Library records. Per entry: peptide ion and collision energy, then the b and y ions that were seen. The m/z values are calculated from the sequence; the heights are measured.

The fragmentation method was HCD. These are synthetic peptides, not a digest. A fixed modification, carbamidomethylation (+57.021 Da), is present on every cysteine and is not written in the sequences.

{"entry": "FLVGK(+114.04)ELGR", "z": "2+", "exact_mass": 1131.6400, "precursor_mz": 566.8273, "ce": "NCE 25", "ms2": {"175.119": [40, "y1"],"232.140": [130, "y2"],"261.160": [749, "b2"],"345.224": [60, "y3"],"358.706": [20, "y5²⁺"],"360.228": [140, "b3"],"387.217": [50, "y6²⁺"],"417.250": [20, "b4"],"436.751": [739, "y7²⁺"],"474.267": [110, "y4"],"493.293": [160, "y8²⁺"],"659.388": [50, "b5"],"716.405": [120, "y5"],"773.426": [989, "y6"],"788.430": [40, "b6"],"872.495": [999, "y7"],"901.514": [90, "b7"],"958.536": [30, "b8"]}}

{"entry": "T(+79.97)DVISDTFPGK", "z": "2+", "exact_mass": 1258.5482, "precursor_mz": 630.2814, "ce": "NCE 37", "ms2": {"147.113": [130, "y1"],"204.134": [140, "y2"],"297.048": [10, "b2"],"301.187": [999, "y3"],"396.117": [40, "b3"],"448.255": [100, "y4"],"549.303": [70, "y5"],"664.330": [40, "y6"],"751.362": [280, "y7"],"864.446": [190, "y8"],"963.515": [20, "y9"],"1078.542": [20, "y10"]}}

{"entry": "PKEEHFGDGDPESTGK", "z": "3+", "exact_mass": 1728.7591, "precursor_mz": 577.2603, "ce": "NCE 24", "ms2": {"147.113": [40, "y1"],"204.134": [40, "y2"],"226.155": [130, "b2"],"305.182": [30, "y3"],"309.658": [160, "y6²⁺"],"311.153": [100, "b5²⁺"],"355.198": [30, "b3"],"384.687": [320, "b6²⁺"],"392.214": [70, "y4"],"413.198": [110, "b7²⁺"],"470.712": [270, "b8²⁺"],"499.222": [50, "b9²⁺"],"521.257": [20, "y5"],"555.241": [230, "y11²⁺"],"556.736": [999, "b10²⁺"],"605.262": [20, "b11²⁺"],"618.309": [639, "y6"],"621.299": [180, "b5"],"623.770": [70, "y12²⁺"],"669.784": [80, "b12²⁺"],"688.292": [60, "y13²⁺"],"713.299": [30, "b13²⁺"],"733.336": [40, "y7"],"752.813": [450, "y14²⁺"],"763.823": [40, "b14²⁺"],"790.358": [150, "y8"],"792.334": [50, "b15²⁺"],"816.860": [280, "y15²⁺"],"905.385": [80, "y9"],"962.406": [190, "y10"],"1109.475": [50, "y11"],"1112.464": [70, "b10"]}}

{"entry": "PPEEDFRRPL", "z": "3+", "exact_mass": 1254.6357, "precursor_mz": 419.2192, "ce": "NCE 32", "ms2": {"132.102": [10, "y1"],"229.155": [30, "y2"],"344.716": [579, "y5²⁺"],"385.256": [20, "y3"],"402.230": [30, "y6²⁺"],"453.198": [20, "b4"],"466.751": [70, "y7²⁺"],"531.272": [80, "y8²⁺"],"568.225": [140, "b5"],"579.799": [999, "y9²⁺"],"688.425": [10, "y5"]}}